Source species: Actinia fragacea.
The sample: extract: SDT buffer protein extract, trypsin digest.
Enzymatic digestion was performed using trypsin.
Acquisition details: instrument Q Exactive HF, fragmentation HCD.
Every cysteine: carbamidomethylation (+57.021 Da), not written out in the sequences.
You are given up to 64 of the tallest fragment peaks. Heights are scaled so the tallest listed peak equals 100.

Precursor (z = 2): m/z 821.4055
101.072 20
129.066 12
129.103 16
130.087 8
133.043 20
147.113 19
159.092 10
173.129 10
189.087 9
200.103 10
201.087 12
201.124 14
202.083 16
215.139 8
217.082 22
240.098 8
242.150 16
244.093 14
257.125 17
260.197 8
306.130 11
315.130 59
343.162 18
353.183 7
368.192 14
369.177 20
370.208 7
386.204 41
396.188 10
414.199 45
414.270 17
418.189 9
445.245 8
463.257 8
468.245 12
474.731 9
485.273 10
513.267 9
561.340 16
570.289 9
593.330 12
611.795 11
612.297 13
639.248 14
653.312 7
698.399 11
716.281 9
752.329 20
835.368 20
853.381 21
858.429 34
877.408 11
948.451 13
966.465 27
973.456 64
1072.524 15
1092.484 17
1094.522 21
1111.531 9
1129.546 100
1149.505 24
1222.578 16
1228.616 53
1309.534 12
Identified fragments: {"147.113": "y1+", "260.197": "y2+", "414.270": "y4+", "561.340": "y5+", "698.399": "y6+", "858.429": "y7+", "973.456": "y8+", "1072.524": "y9+", "1129.546": "y10+", "1228.616": "y11+", "129.066": "b2+", "200.103": "b3+", "315.130": "b4+", "414.199": "b5+", "513.267": "b6+", "570.289": "b7+", "129.103": "y1-H2O+", "130.087": "y1-NH3+", "396.188": "b5-H2O+", "101.072": "a2+", "386.204": "a5+", "485.273": "a6+", "244.093": "int. GAD", "343.162": "int. GADV", "133.043": "imm(C(cam))"}
Candidate sequences:
- AGADVVGVN[Deamidated]CHFGPIK 0.99
PTMs: deamidation on N9
Calculated monoisotopic mass: 1640.7981 Da
Mass error: -1.0 ppm
Protein: Betaine--homocysteine S-methyltransferase 1-like (LOC116294619, A0A6P8HSE7)